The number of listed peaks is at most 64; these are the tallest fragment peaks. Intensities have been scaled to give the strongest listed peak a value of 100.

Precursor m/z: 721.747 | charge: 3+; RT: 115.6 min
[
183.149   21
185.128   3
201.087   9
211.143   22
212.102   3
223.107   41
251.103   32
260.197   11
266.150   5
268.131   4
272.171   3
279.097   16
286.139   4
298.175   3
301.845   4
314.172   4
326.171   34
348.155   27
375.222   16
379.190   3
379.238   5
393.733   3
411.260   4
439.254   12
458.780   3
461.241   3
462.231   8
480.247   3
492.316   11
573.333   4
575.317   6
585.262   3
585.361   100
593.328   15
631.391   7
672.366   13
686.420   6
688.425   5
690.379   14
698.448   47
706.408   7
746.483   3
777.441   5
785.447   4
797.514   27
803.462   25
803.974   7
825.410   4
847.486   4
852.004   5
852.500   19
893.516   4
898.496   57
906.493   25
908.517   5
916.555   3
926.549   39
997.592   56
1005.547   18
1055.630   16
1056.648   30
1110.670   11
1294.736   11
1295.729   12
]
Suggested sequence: SYPLPPPSTILAEVLPIDLK
Confidence: 0.99
Elemental formula: C103H167N21O29
Calculated monoisotopic mass: 2162.2239 Da
Cleavages seen: 11 of 19
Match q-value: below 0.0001
Species: Sordaria macrospora
Observed mass: 2162.219 Da
Fragment ions: 183.15 (internal PL-CO), 185.13 (internal LA), 201.09 (internal AE), 211.14 (internal PL), 223.11 (a2), 251.10 (b2), 260.20 (y2), 268.13 (internal PST-H2O), 286.14 (internal PST), 314.17 (internal LAE), 326.17 (internal PID), 348.16 (b3), 375.22 (y3), 439.25 (internal EVLP), 461.24 (b4), 480.25 (internal PPPST), 585.36 (y5), 593.33 (internal PPPSTI), 698.45 (y6), 797.51 (y7), 852.00 (y16++), 926.55 (y8), 997.59 (y9), 1110.67 (y10)
Probable co-eluting peptide: DYVPPALLPVSIPDLTSLPR, 3+, precursor 721.74. Ions: 272.17 (y2), 279.10 (b2), 573.33 (y5), 686.42 (y6), 898.50 (y8), 1294.74 (y12)

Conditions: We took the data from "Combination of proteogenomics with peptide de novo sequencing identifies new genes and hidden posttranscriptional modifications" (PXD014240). Species: Sordaria macrospora. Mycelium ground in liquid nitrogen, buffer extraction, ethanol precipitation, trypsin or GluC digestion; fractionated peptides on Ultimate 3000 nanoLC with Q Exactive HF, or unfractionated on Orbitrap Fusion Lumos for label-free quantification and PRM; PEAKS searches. Enzyme: trypsin.